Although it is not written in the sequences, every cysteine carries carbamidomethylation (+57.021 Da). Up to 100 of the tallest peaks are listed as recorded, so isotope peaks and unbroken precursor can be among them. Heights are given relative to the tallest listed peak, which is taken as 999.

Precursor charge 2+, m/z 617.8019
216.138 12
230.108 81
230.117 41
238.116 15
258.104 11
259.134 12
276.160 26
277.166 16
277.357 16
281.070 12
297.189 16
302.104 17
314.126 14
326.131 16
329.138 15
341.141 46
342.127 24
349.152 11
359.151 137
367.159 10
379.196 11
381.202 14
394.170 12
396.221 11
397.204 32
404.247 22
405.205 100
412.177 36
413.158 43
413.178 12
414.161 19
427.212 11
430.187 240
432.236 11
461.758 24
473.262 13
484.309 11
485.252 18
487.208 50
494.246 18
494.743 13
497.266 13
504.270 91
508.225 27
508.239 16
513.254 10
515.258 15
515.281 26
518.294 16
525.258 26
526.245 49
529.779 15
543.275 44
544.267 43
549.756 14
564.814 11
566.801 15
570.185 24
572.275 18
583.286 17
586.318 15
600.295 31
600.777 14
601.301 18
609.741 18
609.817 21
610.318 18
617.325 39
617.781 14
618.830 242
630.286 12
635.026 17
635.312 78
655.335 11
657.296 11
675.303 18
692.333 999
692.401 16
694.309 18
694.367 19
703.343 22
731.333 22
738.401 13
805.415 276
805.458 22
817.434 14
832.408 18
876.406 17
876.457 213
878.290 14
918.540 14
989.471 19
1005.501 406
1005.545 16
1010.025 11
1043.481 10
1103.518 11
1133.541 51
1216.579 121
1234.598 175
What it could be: {"TQEALGMVETR": "confident"}
Molecular formula: C50H87N15O19S
Calculated mass: 1233.6023 Da
Mass error: -10.6 ppm
Intensity explained: 68%
Cleavages seen: 9 of 10
Order not shown by the fragments: T10-R11
Peak assignments:
ion	m/z
b2+	230.117
int QE	258.104
y2-NH3+	259.134
y2+	276.160
b3-H2O+	341.141
b3-NH3+	342.127
b3+	359.151
y3+	405.205
b4-H2O+	412.177
b4-NH3+	413.158
b4-H2O+ iso1	413.178
b4-NH3+ iso1	414.161
b4+	430.187
y9-H2O++	494.246
y9-H2O++ iso1	494.743
y4+	504.270
a5+	515.281
b5-H2O+	525.258
b5-NH3+	526.245
b5+	543.275
b6+	600.295
b6+ iso1	601.301
y5+	635.312
y6-NH3+	675.303
y6+	692.333
b7+	731.333
y7+	805.415
y8+	876.457
y9+	1005.501
b10-NH3+	1043.481
y10+	1133.541
prec+	1234.598

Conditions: For digestion, trypsin was used.